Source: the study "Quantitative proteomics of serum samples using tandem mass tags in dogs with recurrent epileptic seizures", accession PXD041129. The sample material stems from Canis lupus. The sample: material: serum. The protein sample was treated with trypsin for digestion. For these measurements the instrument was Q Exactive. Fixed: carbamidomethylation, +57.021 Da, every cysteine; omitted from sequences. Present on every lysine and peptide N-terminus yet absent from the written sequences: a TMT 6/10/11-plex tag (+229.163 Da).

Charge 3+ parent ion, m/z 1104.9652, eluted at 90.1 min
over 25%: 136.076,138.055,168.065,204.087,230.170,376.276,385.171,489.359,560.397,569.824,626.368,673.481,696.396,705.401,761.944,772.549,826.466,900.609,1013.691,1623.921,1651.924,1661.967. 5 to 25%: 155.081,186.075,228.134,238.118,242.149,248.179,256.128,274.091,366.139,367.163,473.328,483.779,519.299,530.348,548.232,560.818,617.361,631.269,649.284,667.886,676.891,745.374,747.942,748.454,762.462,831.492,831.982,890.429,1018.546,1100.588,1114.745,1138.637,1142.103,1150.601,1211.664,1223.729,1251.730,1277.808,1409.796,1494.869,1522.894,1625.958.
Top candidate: PRPGVTEATITGLEPGTEYTIQVIALK
Posterior probability: 0.99
Next best: none
Precursor error: -0.3 ppm
Explained intensity: 73%
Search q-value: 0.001
Observed mass: 3311.874 Da
Peak annotations:
imm(Y): 136.076
PG internal: 155.081
QV internal: 228.134
tag ion: 230.170
PGT-H2O internal: 238.118
IQ internal: 242.149
PGT internal: 256.128
y1+: 376.276
EPGT internal: 385.171
b7++: 483.779
y2+: 489.359
b8++: 519.299
PGTEY internal: 548.232
y3+: 560.397
b9-H2O++: 560.818
b9++: 569.824
b10-H2O++: 617.361
b10++: 626.368
PGTEYT internal: 649.284
b11-H2O++: 667.886
y4+: 673.481
b11++: 676.891
b12-H2O++: 696.396
b12++: 705.401
b13++: 761.944
y5+: 772.549
b14++: 826.466
y13++: 831.492
y6+: 900.609
y7+: 1013.691
b18++: 1018.546
y8+: 1114.745
b9+: 1138.637
b20++: 1150.601
a10+: 1223.729
b10+: 1251.730
y9+: 1277.808
b12+: 1409.796
a14+: 1623.921
b14+: 1651.924
y13+: 1661.967